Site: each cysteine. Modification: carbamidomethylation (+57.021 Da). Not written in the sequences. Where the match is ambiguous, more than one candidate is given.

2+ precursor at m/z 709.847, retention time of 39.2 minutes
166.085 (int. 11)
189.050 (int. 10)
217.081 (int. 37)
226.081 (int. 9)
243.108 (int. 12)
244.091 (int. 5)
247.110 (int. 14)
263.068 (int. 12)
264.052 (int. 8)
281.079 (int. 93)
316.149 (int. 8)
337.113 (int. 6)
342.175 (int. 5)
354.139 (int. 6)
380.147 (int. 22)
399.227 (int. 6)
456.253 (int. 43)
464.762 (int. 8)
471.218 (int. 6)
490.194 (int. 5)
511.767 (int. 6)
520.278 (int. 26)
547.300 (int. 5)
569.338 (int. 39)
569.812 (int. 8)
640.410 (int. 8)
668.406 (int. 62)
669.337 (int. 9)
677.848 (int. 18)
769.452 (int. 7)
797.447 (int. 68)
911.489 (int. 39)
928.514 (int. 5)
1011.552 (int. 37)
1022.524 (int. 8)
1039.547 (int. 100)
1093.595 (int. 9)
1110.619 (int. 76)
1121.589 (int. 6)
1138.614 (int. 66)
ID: IRADIVENQVM(ox)D - 99%
Modified residues: oxidation on M11
Molecular formula: C58H99N17O22S
Calculated monoisotopic mass: 1417.6871 Da
Backbone bonds with an ion: 7 of 11
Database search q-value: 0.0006
Source protein: Glutathione S-transferase Mu 1 (Gstm1, P10649)
Location: 95-106
Protein's organism: Mus musculus
Cleavage: one end was not made by the enzyme
Order not fixed by the main ion series: I1-D4, M11-D12
Annotated peaks:
y2: 281.079
y3: 380.147
b4: 456.253
b5: 569.338
b6: 668.406
b7: 797.447
b7++: 399.227
b8: 911.489
b9: 1039.547
b9++: 520.278
b10: 1138.614
b10++: 569.812
y2-CH4SO: 217.081
y2-H2O: 263.068
y3-CH4SO: 316.149
y4-H2O: 490.194
b9-NH3: 1022.524
b9-NH3++: 511.767
b10-NH3: 1121.589
a6: 640.410
a7: 769.452
a9: 1011.552
a10: 1110.619
precursor-CH4SO++: 677.848
internal EN-H2O: 226.081
internal NQ: 243.108
internal EN: 244.091
internal VM(ox): 247.110
internal NQV: 342.175
internal VENQ: 471.218

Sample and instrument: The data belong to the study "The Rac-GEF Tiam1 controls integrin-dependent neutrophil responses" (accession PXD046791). Sample species: Mus musculus. Sample conditions: material: neutrophils; treatment: fMLP; bait GST-Rac1-G15A; extract: GST-Rac1-G15A pull-down, high-pH reversed-phase fractions. The protease here was trypsin. MS/MS on Orbitrap Fusion Lumos, fragmentation by HCD.